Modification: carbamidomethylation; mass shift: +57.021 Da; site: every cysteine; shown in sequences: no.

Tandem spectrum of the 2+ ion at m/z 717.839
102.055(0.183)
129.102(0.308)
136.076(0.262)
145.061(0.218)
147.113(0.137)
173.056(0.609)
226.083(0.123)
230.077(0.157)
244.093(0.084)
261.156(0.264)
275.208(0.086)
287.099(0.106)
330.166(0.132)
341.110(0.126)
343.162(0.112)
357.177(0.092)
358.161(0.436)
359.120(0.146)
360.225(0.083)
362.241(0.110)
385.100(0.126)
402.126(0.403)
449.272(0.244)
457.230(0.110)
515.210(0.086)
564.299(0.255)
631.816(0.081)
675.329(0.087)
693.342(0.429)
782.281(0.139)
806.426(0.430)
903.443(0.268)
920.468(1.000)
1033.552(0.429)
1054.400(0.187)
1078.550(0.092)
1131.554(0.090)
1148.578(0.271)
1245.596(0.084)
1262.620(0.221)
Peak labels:
y1 +K 147.113
y2 +K 275.208
y3 +S 362.241
y4 +S 449.272
y5 +D 564.299
y6 +E 693.342
y7 +L 806.426
y8 +N 920.468
y9 +L 1033.552
y10 +D 1148.578
y1-H2O 129.102
y6-H2O 675.329
y8-NH3 903.443
y10-NH3 1131.554
y11-H2O 1245.596
internal DLN 343.162
internal NLE 357.177
internal LED 358.161
imm E 102.055
Interpretation: [Acetyl]-EN[Deamidated]DLNLEDSSKK - low; else [Acetyl]-ENDLNLEDSSKK isolated at M+1 - very low
The extra dalton could be deamidation or an isotope peak.
Neutral mass: 1433.663 Da

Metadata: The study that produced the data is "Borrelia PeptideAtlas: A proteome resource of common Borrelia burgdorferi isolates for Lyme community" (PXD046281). Organism(s): Borreliella burgdorferi. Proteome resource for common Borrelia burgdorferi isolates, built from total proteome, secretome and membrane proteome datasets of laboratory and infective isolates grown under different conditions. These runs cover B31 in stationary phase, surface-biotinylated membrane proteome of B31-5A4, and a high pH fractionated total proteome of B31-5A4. Recorded for this sample: run type: fraction series; strain: B31-5A4; extract: total proteome, high pH reversed-phase fractionation; fraction: fraction 5.